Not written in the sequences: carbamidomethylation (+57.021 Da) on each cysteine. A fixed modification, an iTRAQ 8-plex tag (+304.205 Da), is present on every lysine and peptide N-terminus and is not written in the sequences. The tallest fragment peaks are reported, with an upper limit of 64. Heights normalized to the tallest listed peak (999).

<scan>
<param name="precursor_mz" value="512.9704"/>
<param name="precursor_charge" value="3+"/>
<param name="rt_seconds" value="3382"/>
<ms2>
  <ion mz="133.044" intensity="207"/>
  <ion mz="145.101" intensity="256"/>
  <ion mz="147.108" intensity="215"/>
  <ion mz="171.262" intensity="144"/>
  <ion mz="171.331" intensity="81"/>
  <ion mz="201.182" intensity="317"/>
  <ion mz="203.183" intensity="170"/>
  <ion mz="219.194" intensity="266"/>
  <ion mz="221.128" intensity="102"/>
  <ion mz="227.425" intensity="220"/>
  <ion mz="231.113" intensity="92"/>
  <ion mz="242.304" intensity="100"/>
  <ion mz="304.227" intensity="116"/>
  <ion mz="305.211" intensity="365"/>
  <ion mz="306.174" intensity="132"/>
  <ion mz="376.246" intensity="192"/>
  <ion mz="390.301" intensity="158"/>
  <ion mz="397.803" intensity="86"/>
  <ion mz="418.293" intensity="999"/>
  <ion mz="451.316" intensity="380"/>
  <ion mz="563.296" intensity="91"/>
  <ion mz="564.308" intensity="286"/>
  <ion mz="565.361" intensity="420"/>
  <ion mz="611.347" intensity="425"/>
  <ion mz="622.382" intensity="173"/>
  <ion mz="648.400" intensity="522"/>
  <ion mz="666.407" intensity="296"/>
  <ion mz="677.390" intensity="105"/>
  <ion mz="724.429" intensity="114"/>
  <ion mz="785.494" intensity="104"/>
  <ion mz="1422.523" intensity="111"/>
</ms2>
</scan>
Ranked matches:
* IFTFICK	high
Mods: only the fixed ones
Chemical formula: C59[13C]14H117N15[15N]2O16S
Theoretical neutral mass: 1535.8995 Da
Backbone bonds with an ion: 6 of 6
Neutral mass: 1535.889 Da
Residues whose order the peaks leave open: none
Peak assignments: 133.044 -> imm C(cam); 305.211 -> intact tag; 306.174 -> y2^2+; 390.301 -> a1; 418.293 -> b1; 451.316 -> y1; 565.361 -> b2; 611.347 -> y2; 648.400 -> b3-H2O; 666.407 -> b3; 724.429 -> y3

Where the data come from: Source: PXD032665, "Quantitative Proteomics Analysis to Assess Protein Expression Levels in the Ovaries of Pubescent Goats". The sample was prepared from Capra hircus. The sample: strain: Anhui white goat; material: ovary; itraq mix: prepubertal and pubertal ovaries. Proteolytic enzyme: trypsin. MS/MS acquired on Q Exactive HF.